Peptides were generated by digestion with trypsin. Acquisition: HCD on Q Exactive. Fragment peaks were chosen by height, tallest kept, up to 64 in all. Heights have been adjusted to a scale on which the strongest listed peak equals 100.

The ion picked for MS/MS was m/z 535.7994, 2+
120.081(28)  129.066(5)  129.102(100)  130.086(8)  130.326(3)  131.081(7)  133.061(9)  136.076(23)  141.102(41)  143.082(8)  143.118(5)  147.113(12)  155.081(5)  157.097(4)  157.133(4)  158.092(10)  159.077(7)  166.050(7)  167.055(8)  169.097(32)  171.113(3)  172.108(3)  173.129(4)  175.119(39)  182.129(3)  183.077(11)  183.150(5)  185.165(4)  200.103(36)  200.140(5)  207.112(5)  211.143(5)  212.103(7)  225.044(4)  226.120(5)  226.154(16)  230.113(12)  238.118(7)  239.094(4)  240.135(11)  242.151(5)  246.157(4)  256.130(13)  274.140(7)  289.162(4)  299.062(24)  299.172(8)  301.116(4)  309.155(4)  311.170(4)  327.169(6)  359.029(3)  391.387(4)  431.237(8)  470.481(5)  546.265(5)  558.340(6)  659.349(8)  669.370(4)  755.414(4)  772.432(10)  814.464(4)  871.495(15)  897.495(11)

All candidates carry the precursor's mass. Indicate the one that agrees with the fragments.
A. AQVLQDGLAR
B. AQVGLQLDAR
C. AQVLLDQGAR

(C)
Ion matches (b and y): 7 for A, 6 for B and 9 for C.

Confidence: 99%
Labelled peaks: y1 (175.119) | y2 (246.157) | y4 (431.237) | y5 (546.265) | y6 (659.349) | y7 (772.432) | y8 (871.495) | b2 (200.103) | b3 (299.172) | y1-NH3 (158.092) | b2-NH3 (183.077) | a2 (172.108) | DQG internal (301.116)